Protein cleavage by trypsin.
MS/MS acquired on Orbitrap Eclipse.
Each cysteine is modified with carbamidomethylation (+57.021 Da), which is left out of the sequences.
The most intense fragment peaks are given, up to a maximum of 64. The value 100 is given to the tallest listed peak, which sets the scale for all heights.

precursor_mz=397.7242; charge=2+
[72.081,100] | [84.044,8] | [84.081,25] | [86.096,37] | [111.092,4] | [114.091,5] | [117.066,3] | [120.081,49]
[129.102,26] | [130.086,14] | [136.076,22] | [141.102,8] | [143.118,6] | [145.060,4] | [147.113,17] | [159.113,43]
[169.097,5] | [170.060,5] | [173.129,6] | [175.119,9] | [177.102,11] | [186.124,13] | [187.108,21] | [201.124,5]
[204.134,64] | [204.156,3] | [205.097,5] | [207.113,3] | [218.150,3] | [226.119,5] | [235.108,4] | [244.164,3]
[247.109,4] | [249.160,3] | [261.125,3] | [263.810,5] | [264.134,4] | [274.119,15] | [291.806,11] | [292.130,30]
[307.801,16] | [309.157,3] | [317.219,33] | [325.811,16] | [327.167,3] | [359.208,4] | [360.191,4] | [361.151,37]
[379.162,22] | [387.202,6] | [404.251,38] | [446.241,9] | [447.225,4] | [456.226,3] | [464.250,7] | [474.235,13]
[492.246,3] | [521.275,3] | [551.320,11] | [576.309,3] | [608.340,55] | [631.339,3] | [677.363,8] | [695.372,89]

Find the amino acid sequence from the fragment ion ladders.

Precursor m/z = 397.7242, charge = 2+, neutral mass = 793.434 Da.

Start at 19.018 (water plus a proton) and follow the y series from the C-terminus:
y1 147.113: +128.095 = K
y2 204.134: +57.021 = G
y3 317.219: +113.085 = L/I
y4 404.251: +87.032 = S
y5 551.320: +147.069 = F
y6 608.340: +57.020 = G
y7 695.372: +87.032 = S
Subtracting the last y ion from MH+: 99.07 = V

VSGFSIGK is the matched peptide, and its calculated mass is 793.433 Da. The ladders do not distinguish L from I.

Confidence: almost certain
Peak identities:
imm. V: 72.081
imm. K-NH3: 84.081
imm. L/I: 86.096
internal SG-CO: 117.066
imm. F: 120.081
y1-H2O: 129.102
y1-NH3: 130.086
internal SG: 145.060
y1: 147.113
a2: 159.113
b2-H2O: 169.097
internal SI-CO: 173.129
internal GF-CO: 177.102
y2-H2O: 186.124
b2: 187.108
internal SI: 201.124
y2: 204.134
internal GF: 205.097
internal FS-CO: 207.113
b3-H2O: 226.119
internal FS: 235.108
internal SGF-H2O: 274.119
internal SGF: 292.130
y3: 317.219
internal SGFS: 379.162
y4: 404.251
y5: 551.320
y6: 608.340
y7-H2O: 677.363
y7: 695.372